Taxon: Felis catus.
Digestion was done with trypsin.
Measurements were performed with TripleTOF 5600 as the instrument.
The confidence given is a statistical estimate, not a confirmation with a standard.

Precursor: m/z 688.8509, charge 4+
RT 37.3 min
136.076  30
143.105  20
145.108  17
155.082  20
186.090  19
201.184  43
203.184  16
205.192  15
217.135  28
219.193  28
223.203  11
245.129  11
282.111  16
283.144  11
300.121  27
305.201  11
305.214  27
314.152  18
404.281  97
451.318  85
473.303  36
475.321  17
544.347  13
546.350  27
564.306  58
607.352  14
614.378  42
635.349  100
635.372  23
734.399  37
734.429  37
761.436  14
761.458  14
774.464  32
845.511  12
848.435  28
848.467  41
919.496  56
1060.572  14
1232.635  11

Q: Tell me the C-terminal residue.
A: Lysine (K)

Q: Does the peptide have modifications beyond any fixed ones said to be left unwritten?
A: Yes, as follows: an iTRAQ 8-plex tag on the N-terminus, carbamidomethylation on C2 and an iTRAQ 8-plex tag on K20.

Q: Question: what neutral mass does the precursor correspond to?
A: The calculation (m/z − 1.00728) × 4 returns 2751.374 Da.

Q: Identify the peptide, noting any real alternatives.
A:
1) [iTRAQ8plex]-VC[Carbamidomethyl]AVNAAGQGPFSEPSDFYK[iTRAQ8plex]	99%

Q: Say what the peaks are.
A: y1+ (451.32), y2+ (614.38), y3+ (761.46), y6+ (1060.57), b1+ (404.28), b2+ (564.31), b3+ (635.35), b4+ (734.43), b5+ (848.47), b6+ (919.50), b10+ (1232.64), a3+ (607.35), internal GP (155.08), internal PF-CO (217.14), internal PF (245.13), internal PSD-H2O (282.11), internal PSD (300.12), Y immonium (136.08), intact tag (305.21)

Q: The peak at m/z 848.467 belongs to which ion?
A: It is b5+ at m/z 848.467: the first 5 residues (VCAVN), charge 1+.

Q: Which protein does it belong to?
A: Titin (TTN, A0ABI8A553), residues 29283 to 29302.

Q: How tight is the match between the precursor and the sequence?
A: The calculated m/z is 688.8520, so the error is -1.6 ppm.